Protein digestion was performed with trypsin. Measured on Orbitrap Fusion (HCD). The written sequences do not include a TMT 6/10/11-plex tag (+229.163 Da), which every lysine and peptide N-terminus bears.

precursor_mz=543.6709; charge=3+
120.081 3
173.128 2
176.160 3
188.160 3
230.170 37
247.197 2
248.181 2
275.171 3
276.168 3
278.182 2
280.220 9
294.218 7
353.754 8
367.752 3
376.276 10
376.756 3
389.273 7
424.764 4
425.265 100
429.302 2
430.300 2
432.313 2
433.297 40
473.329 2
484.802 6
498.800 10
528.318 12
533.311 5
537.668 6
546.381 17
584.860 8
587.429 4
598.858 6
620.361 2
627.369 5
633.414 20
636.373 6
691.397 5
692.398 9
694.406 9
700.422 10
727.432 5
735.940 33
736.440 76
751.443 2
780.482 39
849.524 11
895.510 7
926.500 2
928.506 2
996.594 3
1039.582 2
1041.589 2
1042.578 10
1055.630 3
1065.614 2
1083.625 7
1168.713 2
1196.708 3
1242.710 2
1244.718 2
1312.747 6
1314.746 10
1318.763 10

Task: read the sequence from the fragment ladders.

With a charge of 3+, the precursor at m/z 543.6709 amounts to 1627.991 Da as a neutral molecule.

y series, read from the C-terminus, beginning at water plus a proton (19.018):
y1 376.276: +357.258 = K(+229.16)
y2 433.297: +57.021 = G
y3 546.381: +113.084 = L/I
y4 633.414: +87.033 = S
y5 780.482: +147.068 = F
y6 895.510: +115.028 = D
y7 1042.578: +147.068 = F
What remains between the final y ion and the whole peptide (MH+)? 586.42 = K(+229.16) with the terminal +229.16

Stepping through the b ions from the N-terminus, beginning from a proton (1.007):
b1 587.429: +586.422 = K(+229.16) with the terminal +229.16
b3 849.524: +262.095 = a gap that may be D + F, or M + M (this step gives no order)
b4 996.594: +147.070 = F
b5 1083.625: +87.031 = S
b6 1196.708: +113.083 = L/I
Step from the last b ion to MH+ less water: 414.28 = a gap that may be G + K(+229.16) (this step gives no order)

This spectrum was matched to KFDFSIGK, which has a computed mass of 1627.991 Da. The steps do not tell L from I, so the letters chosen there are not shown by the ladders.

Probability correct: 99%
Identified fragments:
  425.27 b(3)^2+
  433.30 y(2)
  780.48 y(5)
  230.17 cleaved tag
  633.41 y(4)
  546.38 y(3)
  849.52 b(3)
  376.28 y(1)
  498.80 b(4)^2+
  1042.58 y(7)
  294.22 b(1)^2+
  1083.63 b(5)
  895.51 y(6)
  598.86 b(6)^2+
  537.67 p-18^3+
  533.31 b(5)-18^2+
  627.37 b(7)^2+
  587.43 b(1)
  367.75 b(2)^2+
  1055.63 a(5)
  120.08 immonium F
  996.59 b(4)
  1196.71 b(6)
  1065.61 b(5)-18
  1168.71 a(6)